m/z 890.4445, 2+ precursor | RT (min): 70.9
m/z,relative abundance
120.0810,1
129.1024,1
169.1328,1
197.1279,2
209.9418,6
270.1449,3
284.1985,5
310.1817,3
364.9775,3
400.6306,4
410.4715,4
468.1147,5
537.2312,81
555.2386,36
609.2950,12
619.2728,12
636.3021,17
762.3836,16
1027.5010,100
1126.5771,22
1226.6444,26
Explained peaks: y2 at 310.1817 | y9 at 1027.5010 | y10 at 1126.5771 | b5 at 555.2386 | y1-H2O at 129.1024 | b5-H2O at 537.2312 | b6-H2O at 636.3021 | a2 at 197.1279 | int PAT at 270.1449 | int PATSFD at 619.2728 | F immonium at 120.0810
Top hit: (pyro)-QIDNTVVPATSFDVYK
Chance of being right: 90%
Other contenders: none
PTMs: cyclisation to pyroglutamate on the N-terminus | Molecular formula: C81H122N18O27 | Calculated monoisotopic mass: 1778.8727 Da | Mass error: +1.0 ppm | Matched intensity: 77% | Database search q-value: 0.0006 | Protein: Pherophorin domain-containing protein (CHLRE_02g094450v5, A0A2K3E1H8) | Order taken from the database: Q1-T5, P8-V14, Y15-K16

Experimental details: Species: Chlamydomonas reinhardtii. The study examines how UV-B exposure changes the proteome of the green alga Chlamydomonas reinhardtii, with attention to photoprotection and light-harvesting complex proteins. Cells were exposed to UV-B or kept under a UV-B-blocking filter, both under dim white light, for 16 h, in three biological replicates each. Experimental condition: material: cells, membrane-enriched pellet; treatment: UV-B; time: 16 h; medium: High Salt Medium. The protein sample was treated with trypsin for digestion. The peptides were measured on Q Exactive HF.